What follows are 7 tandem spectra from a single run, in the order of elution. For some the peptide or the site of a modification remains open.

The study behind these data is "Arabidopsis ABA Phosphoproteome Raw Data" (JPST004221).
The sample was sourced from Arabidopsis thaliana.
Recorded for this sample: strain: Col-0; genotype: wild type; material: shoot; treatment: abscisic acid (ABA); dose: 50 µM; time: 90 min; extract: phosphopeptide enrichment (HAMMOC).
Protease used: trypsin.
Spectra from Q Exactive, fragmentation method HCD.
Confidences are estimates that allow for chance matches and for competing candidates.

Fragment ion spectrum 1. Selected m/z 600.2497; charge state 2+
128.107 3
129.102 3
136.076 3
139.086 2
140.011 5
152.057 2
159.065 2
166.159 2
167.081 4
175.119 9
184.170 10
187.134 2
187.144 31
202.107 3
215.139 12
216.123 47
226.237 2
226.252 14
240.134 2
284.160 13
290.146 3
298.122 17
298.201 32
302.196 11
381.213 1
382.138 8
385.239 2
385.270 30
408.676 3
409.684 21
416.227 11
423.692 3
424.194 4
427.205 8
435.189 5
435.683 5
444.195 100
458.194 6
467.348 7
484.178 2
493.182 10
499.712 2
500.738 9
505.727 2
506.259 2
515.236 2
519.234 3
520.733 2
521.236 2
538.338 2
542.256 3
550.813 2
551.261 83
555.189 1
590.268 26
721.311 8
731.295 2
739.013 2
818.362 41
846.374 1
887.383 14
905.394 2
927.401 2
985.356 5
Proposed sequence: TLS(ph)PMYHDR (99%)
Explained intensity: 60%
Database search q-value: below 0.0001
Measured neutral mass: 1198.485 Da
Peak assignments: 175.119 -> y1 | 290.146 -> y2 | 427.205 -> y3 | 590.268 -> y4 | 721.311 -> y5 | 818.362 -> y6 | 409.684 -> y6(2+) | 985.356 -> y7 | 493.182 -> y7(2+) | 215.139 -> b2 | 382.138 -> b3 | 887.383 -> y7-H3PO4 | 444.195 -> y7-H3PO4(2+) | 484.178 -> y7-H2O(2+) | 500.738 -> y8-H3PO4(2+) | 284.160 -> b3-H3PO4 | 381.213 -> b4-H3PO4 | 927.401 -> b8-H3PO4 | 187.144 -> a2 | 551.261 -> precursor-H3PO4(2+) | 136.076 -> imm. Y

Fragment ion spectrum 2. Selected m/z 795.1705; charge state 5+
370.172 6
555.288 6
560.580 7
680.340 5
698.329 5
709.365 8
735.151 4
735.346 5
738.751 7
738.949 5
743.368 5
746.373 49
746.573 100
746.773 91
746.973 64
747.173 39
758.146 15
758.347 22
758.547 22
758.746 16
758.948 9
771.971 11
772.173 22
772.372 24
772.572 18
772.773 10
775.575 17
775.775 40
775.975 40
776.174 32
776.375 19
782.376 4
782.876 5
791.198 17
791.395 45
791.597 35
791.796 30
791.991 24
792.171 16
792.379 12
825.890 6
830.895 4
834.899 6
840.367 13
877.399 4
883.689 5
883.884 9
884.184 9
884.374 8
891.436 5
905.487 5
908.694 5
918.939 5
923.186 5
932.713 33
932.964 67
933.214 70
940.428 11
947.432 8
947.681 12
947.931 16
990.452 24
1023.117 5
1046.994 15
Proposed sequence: GKPGQSPGPVSEENQKDDEILSPAHLTGESSS(ph)DKENK (20%) / GKPGQSPGPVSEENQKDDEILSPAHLTGESS(ph)SDKENK (15%) / GKPGQSPGPVSEENQKDDEILSPAHLTGES(ph)SSDKENK (15%)
The peaks do not settle the modification site.
Measured neutral mass: 3970.816 Da
Peak assignments under the best match: 840.367 -> y15(2+) | 560.580 -> y15(3+) | 883.884 -> y16(2+) | 940.428 -> y17(2+) | 1023.117 -> y27(3+) | 758.146 -> y35(5+) | 555.288 -> b6 | 709.365 -> b8 | 905.487 -> b10 | 990.452 -> b19(2+) | 1046.994 -> b20(2+) | 698.329 -> b20(3+) | 834.899 -> y16-H3PO4(2+) | 891.436 -> y17-H3PO4(2+) | 775.575 -> precursor-H3PO4(5+) | 758.347 -> y35(5+) 13C | 758.547 -> y35(5+) 13C2 | 758.746 -> y35(5+) 13C3 | 775.775 -> precursor-H3PO4(5+) 13C | 775.975 -> precursor-H3PO4(5+) 13C2 | 776.174 -> precursor-H3PO4(5+) 13C3

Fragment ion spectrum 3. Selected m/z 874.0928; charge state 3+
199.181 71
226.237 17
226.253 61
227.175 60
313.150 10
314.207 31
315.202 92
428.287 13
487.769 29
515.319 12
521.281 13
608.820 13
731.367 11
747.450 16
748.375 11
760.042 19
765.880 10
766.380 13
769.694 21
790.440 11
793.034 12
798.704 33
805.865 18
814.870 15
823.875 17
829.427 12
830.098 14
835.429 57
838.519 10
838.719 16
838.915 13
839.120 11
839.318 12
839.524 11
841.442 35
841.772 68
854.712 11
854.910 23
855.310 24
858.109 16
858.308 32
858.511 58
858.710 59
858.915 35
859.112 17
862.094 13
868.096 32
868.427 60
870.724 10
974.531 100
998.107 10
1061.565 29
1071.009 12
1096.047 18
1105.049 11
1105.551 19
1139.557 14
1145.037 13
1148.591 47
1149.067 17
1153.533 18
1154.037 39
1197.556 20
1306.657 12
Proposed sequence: ILSPAHKPES(ph)SSGTSSPSQFSLPAK (35%) / ILSPAHKPESSS(ph)GTSSPSQFSLPAK (35%) / ILSPAHKPESS(ph)SGTSSPSQFSLPAK (20%)
The peaks do not settle the modification site.
Measured neutral mass: 2619.257 Da
Peak assignments under the best match: 315.202 -> y3 | 428.287 -> y4 | 515.319 -> y5 | 790.440 -> y7 | 974.531 -> y9 | 487.769 -> y9(2+) | 1061.565 -> y10 | 1148.591 -> y11 | 1306.657 -> y13 | 1154.037 -> y22(2+) | 769.694 -> y22(3+) | 1197.556 -> y23(2+) | 798.704 -> y23(3+) | 227.175 -> b2 | 314.207 -> b3 | 747.450 -> b7 | 823.875 -> b16(2+) | 1153.533 -> b22(2+) | 1105.049 -> y22-H3PO4(2+) | 608.820 -> b12-H3PO4(2+) | 731.367 -> b15-H3PO4(2+) | 814.870 -> b16-H2O(2+) | 199.181 -> a2 | 841.442 -> precursor-H3PO4(3+) | 868.096 -> precursor-H2O(3+) | 313.150 -> int PSQ | 841.772 -> precursor-H3PO4(3+) 13C | 868.427 -> precursor-H2O(3+) 13C | 1105.551 -> y22-H3PO4(2+) 13C

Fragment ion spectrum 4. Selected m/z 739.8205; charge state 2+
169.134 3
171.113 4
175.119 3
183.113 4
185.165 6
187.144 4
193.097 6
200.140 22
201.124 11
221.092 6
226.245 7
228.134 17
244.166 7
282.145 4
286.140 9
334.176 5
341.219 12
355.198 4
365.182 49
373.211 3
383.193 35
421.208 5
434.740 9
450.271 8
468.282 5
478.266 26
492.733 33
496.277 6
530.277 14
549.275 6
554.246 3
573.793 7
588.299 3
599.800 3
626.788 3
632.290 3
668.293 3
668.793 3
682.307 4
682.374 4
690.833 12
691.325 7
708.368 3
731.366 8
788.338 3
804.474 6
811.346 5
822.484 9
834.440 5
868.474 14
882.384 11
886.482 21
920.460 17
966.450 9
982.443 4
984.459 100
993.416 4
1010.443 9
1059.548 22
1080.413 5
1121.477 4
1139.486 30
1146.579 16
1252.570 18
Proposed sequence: GLDIDTAGHHYT(ph)V (65%) / GLDIDT(ph)AGHHYTV (25%)
The peaks do not settle the modification site.
Measured neutral mass: 1477.626 Da
Peak assignments under the best match: 1080.413 -> y9 | 171.113 -> b2 | 286.140 -> b3 | 201.124 -> y2-H3PO4 | 982.443 -> y9-H3PO4 | 632.290 -> b12-H3PO4(2+) | 690.833 -> precursor-H3PO4(2+)
Probable second peptide in the scan: NLIEQAEQDYEK (2+, m/z 740.35): 228.134 -> b2 | 341.219 -> b3 | 554.246 -> y4 | 682.307 -> y5 | 811.346 -> y6 | 882.384 -> y7 | 1010.443 -> y8 | 1139.486 -> y9 | 1252.570 -> y10

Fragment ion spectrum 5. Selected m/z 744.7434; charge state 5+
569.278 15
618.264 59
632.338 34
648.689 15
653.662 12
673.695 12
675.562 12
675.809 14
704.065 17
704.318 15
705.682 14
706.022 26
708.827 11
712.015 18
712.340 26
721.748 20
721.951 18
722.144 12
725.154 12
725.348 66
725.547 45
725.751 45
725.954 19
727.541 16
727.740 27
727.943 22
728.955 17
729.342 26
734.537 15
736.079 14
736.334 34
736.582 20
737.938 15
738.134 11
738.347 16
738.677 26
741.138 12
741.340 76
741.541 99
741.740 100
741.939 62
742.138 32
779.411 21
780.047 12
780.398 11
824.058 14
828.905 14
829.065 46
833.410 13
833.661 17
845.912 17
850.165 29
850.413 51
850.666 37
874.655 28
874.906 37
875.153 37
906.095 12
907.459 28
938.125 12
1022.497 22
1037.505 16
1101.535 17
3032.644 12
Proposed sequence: S(ph)HSSAGFRPLDFHQQQQRPHFEDQFSQLER (45%) / SHS(ph)SAGFRPLDFHQQQQRPHFEDQFSQLER (10%) / SHSS(ph)AGFRPLDFHQQQQRPHFEDQFSQLER (5%)
The peaks do not settle the modification site.
Measured neutral mass: 3718.681 Da
Peak assignments under the best match: 632.338 -> y5 | 779.411 -> y6 | 907.459 -> y7 | 1022.497 -> y8 | 780.047 -> y18(3+) | 829.065 -> y19(3+) | 618.264 -> b11(2+) | 569.278 -> b11-H3PO4(2+) | 725.154 -> precursor-H3PO4(5+) | 741.138 -> precursor-H2O(5+) | 741.340 -> precursor-NH3(5+) | 741.541 -> precursor-NH3(5+) 13C | 741.740 -> precursor-NH3(5+) 13C2 | 741.939 -> precursor-NH3(5+) 13C3

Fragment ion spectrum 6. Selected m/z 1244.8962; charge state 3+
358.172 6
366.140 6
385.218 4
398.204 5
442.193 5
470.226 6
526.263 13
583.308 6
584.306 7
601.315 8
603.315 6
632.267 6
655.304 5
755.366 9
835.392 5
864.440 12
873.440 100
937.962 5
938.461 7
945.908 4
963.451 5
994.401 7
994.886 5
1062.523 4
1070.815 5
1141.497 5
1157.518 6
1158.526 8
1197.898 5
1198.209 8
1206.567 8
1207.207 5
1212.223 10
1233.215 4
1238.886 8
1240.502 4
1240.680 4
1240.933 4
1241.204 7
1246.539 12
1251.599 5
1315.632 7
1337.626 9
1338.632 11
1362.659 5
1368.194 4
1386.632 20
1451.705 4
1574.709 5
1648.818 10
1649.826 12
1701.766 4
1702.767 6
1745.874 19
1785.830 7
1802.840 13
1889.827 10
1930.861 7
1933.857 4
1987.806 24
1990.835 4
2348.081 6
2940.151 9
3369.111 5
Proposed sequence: T(ph)AGETSEEDGLKTDASSVEPPTLSSTVQSEAYHTK (25%) / TAGETS(ph)EEDGLKTDASSVEPPTLSSTVQSEAYHTK (20%) / TAGET(ph)SEEDGLKTDASSVEPPTLSSTVQSEAYHTK (15%) / TAGETSEEDGLKTDAS(ph)SVEPPTLSSTVQSEAYHTK (10%)
The peaks do not settle the modification site.
Measured neutral mass: 3731.667 Da
Peak assignments under the best match: 385.218 -> y3 | 835.392 -> y7 | 963.451 -> y8 | 1062.523 -> y9 | 1337.626 -> y12 | 1648.818 -> y15 | 1745.874 -> y16 | 873.440 -> y16(2+) | 937.962 -> y17(2+) | 1987.806 -> b19 | 994.401 -> b19(2+) | 601.315 -> y5-H2O | 864.440 -> y16-H2O(2+) | 442.193 -> b5-H3PO4 | 1889.827 -> b19-H3PO4 | 1212.223 -> precursor-H3PO4(3+) | 1238.886 -> precursor-H2O(3+) | 583.308 -> int PPTLSS | 938.461 -> y17(2+) 13C | 1338.632 -> y12 13C | 1649.826 -> y15 13C

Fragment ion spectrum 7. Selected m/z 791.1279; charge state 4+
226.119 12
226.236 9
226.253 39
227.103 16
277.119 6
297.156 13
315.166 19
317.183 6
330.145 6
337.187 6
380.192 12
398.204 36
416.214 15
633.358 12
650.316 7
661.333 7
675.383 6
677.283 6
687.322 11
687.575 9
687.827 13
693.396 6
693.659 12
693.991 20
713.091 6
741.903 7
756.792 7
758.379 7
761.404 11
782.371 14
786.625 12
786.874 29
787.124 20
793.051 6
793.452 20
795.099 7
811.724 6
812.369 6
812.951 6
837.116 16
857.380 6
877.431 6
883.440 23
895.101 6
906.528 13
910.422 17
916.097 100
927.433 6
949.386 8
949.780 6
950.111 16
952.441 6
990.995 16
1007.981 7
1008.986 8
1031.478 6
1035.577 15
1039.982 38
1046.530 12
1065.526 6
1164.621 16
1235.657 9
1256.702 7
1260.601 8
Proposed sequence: VNTTPESGPSIPQILHM(ox)INGSDGS(ph)PSSSKK (85%)
Explained intensity: 53%
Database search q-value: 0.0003
Measured neutral mass: 3160.482 Da
Peak assignments: 633.358 -> y6 | 317.183 -> y6(2+) | 857.380 -> y8 | 927.433 -> y17(2+) | 1039.982 -> y19(2+) | 693.659 -> y19(3+) | 811.724 -> y23(3+) | 1260.601 -> y24(2+) | 916.097 -> y26(3+) | 949.780 -> y27(3+) | 315.166 -> b3 | 416.214 -> b4 | 990.995 -> y19-H3PO4(2+) | 1007.981 -> y19-CH4SO(2+) | 1031.478 -> y19-NH3(2+) | 297.156 -> b3-H2O | 398.204 -> b4-H2O | 952.441 -> b10-H2O | 1065.526 -> b11-H2O | 786.625 -> precursor-H2O(4+) | 786.874 -> precursor-NH3(4+) | 226.119 -> int PQ | 227.103 -> int PE | 693.991 -> y19(3+) 13C | 787.124 -> precursor-NH3(4+) 13C | 950.111 -> y27(3+) 13C
Probable second peptide in the scan: EFAAEEISSM(ox)VLIK (2+, m/z 791.91): 277.119 -> b2 | 677.283 -> b6 | 793.452 -> y7 | 906.528 -> y8 | 1035.577 -> y9 | 1164.621 -> y10 | 1235.657 -> y11